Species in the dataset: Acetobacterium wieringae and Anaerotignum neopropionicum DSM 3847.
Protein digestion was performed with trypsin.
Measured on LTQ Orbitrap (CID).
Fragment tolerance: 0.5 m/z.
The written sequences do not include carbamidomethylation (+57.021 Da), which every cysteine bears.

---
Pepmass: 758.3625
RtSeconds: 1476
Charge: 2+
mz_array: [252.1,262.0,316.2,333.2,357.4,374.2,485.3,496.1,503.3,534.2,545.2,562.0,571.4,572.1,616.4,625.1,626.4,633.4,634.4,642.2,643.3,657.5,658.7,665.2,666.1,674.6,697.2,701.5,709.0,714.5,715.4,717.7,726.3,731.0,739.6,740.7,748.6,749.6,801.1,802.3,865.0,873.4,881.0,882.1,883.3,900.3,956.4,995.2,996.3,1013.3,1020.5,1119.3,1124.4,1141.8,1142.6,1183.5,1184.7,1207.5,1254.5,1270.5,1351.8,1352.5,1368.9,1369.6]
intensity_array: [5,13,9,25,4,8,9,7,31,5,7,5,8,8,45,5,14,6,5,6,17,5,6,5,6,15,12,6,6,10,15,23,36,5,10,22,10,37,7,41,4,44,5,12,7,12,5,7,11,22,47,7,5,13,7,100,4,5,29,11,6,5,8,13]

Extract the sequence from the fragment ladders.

The 2+ precursor at m/z 758.3625 corresponds to a neutral mass of 1514.710 Da.

y fragments, read from the C-terminus, starting with one water and one proton (19.018):
y? 374.2: +355.2 = an unresolved gap
y? 503.3: +129.1 = E
y? 616.4: +113.1 = L/I
y? 715.4: +99.0 = V
y? 802.3: +86.9 = S
y? 873.4: +71.1 = A
y? 1020.5: +147.1 = tentatively F, or M(+15.99)
y? 1183.5: +163.0 = Y
y? 1254.5: +71.0 = A
What is left from the last y ion to MH+: 261.2 = tentatively C(+57.02) + T, or F + N, or M(+15.99) + N, order unknown

b ions read from the N-terminal end; the starting point is a proton (1.007):
b2 262.0: +261.0 = tentatively C(+57.02) + T, or F + N, or M(+15.99) + N, order unknown
b3 333.2: +71.2 = A
b4 496.1: +162.9 = Y
b5 643.3: +147.2 = tentatively F, or M(+15.99)
b7 801.1: +157.8 = tentatively A + S, or G + T, order unknown
b8 900.3: +99.2 = V
b9 1013.3: +113.0 = L/I
b11 1270.5: +257.2 = tentatively A + W, or C(+57.02) + P, or E + K/Q, or R + T, order unknown
b12 1369.6: +99.1 = V
MH+ - H2O - last b ion: 128.1 = K/Q

Between the cleavages of b 1270.5 and y 374.2, by the precursor mass: 128.0 = K/Q

These singly charged ions give only part of the sequence: [gap 261.0]AY[gap 147.2]ASVLE(K/Q)V(K/Q). Read L as L or I.

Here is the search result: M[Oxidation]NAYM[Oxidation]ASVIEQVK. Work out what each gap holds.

Gap 261.0 -> M[Oxidation]N (261.078)
Gap 147.2 -> M[Oxidation] (147.035)
Calculated mass 1514.711 Da; observed 1514.710 Da.

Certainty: near certain, 99%
Fragment annotation:
y10: 1183.5
y9: 1020.5
y5: 616.4
y8: 873.4
y7: 802.3
p-H2O++: 749.6
y4: 503.3
y11: 1254.5
b3: 333.2
b9: 1013.3
b5: 643.3
y6: 715.4
b2: 262.0
b12: 1369.6
b6-NH3: 697.2
b8: 900.3
b8-H2O: 882.1
b9-NH3: 996.3
b11: 1270.5
y4-H2O: 485.3
b3-NH3: 316.2
y3: 374.2
b7: 801.1
b4: 496.1
b10-H2O: 1124.4
b12-NH3: 1352.5
b5-H2O: 625.1